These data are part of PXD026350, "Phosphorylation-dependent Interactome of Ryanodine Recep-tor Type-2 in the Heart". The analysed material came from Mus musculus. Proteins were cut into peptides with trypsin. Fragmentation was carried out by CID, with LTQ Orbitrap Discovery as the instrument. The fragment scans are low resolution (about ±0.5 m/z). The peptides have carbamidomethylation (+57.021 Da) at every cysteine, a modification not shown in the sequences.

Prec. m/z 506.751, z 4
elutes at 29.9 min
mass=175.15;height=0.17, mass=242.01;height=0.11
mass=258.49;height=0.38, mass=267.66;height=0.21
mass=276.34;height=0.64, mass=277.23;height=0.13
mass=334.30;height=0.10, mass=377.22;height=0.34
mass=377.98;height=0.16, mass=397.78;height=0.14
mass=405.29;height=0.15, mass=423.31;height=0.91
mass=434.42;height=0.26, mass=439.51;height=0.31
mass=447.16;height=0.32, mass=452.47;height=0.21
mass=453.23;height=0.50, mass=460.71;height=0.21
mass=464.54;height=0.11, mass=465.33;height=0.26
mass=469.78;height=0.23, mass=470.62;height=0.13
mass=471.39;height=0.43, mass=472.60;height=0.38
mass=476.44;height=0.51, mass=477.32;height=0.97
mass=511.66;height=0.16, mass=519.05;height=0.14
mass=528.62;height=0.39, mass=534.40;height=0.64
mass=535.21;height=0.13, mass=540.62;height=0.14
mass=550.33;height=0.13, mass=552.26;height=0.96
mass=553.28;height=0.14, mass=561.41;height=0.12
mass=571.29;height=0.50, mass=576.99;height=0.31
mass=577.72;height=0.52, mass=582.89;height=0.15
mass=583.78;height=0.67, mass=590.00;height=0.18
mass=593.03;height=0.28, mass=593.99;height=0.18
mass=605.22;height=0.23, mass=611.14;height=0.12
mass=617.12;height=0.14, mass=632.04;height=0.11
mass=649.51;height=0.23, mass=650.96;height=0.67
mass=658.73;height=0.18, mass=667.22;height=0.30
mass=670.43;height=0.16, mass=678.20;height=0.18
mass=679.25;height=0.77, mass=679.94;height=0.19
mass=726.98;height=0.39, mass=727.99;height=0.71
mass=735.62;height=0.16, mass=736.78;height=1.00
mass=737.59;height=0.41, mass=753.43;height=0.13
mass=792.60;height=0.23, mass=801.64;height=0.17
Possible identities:
#1 IKVEKPVVEM[+31.9898]DGDEM[+15.9949]TR, probability 85%
Modified residues: dioxidation on M10 and oxidation on M15; Calculated monoisotopic mass: 2022.9602 Da; Protein match: Isocitrate dehydrogenase [NADP], mitochondrial (Idh2, P54071); Protein's organism: Mus musculus; Neutral mass: 2022.975 Da
What each peak is: y1 +R = 175.15, y2 +T = 276.34, y3 +M[+15.9949] = 423.31, y4 +E = 552.26, y5 +D = 667.22, y5^2+ = 334.30, b7^2+ = 397.78, b8^2+ +V = 447.16, b11^2+ +EM[+31.9898]D = 650.96, b12^2+ +G = 679.25, b13^2+ +D = 736.78, b14^2+ +E = 801.64, y3-H2O = 405.29, b14-H2O^2+ = 792.60, y4 isotope = 553.28